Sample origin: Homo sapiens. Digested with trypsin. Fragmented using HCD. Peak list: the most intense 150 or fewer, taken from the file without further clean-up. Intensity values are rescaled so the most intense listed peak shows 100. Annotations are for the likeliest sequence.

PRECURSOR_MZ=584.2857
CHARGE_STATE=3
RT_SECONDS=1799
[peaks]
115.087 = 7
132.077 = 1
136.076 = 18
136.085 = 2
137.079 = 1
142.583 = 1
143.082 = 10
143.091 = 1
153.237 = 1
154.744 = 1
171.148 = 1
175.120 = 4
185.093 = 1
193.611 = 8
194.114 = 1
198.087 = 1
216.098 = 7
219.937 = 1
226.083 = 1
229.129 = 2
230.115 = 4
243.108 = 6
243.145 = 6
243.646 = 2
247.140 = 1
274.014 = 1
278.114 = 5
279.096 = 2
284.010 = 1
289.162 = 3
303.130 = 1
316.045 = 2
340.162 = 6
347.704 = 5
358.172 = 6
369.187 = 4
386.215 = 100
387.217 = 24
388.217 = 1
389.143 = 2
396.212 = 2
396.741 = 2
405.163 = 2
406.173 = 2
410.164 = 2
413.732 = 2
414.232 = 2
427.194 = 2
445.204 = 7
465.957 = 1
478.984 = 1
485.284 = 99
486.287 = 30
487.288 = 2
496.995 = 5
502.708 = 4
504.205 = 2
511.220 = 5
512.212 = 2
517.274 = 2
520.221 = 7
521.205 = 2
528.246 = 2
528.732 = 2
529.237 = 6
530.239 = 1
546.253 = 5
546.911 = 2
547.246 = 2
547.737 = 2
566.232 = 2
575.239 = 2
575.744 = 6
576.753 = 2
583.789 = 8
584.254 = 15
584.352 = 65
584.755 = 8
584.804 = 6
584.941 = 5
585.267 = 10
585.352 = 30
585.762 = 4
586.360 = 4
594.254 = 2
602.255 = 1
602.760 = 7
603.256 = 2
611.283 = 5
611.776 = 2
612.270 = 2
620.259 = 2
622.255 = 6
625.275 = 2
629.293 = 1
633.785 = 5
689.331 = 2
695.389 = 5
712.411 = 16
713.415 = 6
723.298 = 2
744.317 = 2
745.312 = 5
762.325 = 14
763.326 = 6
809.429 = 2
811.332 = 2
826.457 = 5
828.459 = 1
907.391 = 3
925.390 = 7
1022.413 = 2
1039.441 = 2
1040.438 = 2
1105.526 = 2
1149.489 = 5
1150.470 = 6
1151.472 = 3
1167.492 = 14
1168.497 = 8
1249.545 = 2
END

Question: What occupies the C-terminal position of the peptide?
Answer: It is arginine (R).

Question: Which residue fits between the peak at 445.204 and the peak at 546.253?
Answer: It works out to 101.049, which fits threonine (T) (residue mass 101.048).

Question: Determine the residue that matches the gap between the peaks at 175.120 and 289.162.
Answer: The two peaks differ by 114.042; this matches asparagine (N), residue mass 114.043.

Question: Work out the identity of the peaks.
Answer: 175.120 = y1, 289.162 = y2, 386.215 = y3, 193.611 = y3 2+, 485.284 = y4, 243.145 = y4 2+, 712.411 = y6, 826.457 = y7, 413.732 = y7 2+, 143.082 = b2, 230.115 = b3, 358.172 = b4, 445.204 = b5, 546.253 = b6, 762.325 = b8, 925.390 = b9, 1039.441 = b10, 1167.492 = b11, 369.187 = y3-NH3, 695.389 = y6-NH3, 809.429 = y7-NH3, 340.162 = b4-H2O, 427.194 = b5-H2O, 528.246 = b6-H2O, 629.293 = b7-H2O, 744.317 = b8-H2O, 1022.413 = b10-NH3, 1149.489 = b11-H2O, 1150.470 = b11-NH3, 1249.545 = b12-NH3, 115.087 = a2, 198.087 = SQ-H2O internal, 216.098 = SQ internal, 243.108 = NQ internal, 278.114 = YN internal, 279.096 = DY internal, 303.130 = SQS internal, 405.163 = STTD internal, 406.173 = YNQ internal, 136.076 = imm(Y), 137.079 = imm(Y) M+1, 194.114 = y3 2+ M+1, 243.646 = y4 2+ M+1, 387.217 = y3 M+1, 388.217 = y3 M+2, 414.232 = y7 2+ M+1, 486.287 = y4 M+1, 487.288 = y4 M+2, 713.415 = y6 M+1, 763.326 = b8 M+1, 1040.438 = b10 M+1, 1151.472 = b11-NH3 M+1, 1168.497 = b11 M+1

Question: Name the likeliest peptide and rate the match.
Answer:
1. AASQSTTDYNQVVPNR 99%